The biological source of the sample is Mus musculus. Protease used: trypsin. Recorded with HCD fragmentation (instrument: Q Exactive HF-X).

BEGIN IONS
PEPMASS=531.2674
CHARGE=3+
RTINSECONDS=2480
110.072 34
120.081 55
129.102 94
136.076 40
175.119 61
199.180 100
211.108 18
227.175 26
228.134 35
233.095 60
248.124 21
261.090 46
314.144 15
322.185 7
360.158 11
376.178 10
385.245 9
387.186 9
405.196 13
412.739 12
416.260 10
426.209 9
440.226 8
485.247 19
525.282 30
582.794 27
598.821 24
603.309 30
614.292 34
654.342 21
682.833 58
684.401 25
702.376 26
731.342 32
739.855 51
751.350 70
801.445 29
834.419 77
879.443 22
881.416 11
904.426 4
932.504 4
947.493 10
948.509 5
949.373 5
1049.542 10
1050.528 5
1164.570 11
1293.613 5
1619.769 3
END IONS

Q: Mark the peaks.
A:
* 175.12 = y1 +R
* 322.19 = y2 +F
* 485.25 = y3 +Y
* 614.29 = y4 +E
* 751.35 = y5 +H
* 376.18 = y5 2+
* 879.44 = y6 +K
* 440.23 = y6 2+
* 1049.54 = y8 +GL
* 525.28 = y8 2+
* 1164.57 = y9 +D
* 582.79 = y9 2+
* 1293.61 = y10 +E
* 682.83 = y11 2+ +A
* 739.86 = y12 2+ +N
* 228.13 = b2 +IN
* 731.34 = y12-NH3 2+
* 211.11 = b2-NH3
* 110.07 = H immonium
* 120.08 = F immonium
* 136.08 = Y immonium

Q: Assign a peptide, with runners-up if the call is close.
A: INAEDGLKHEYFR
Match probability: 0.99

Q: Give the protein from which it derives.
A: Cyclin-dependent kinase 11B (Cdk11b, P24788), residues 701 to 713.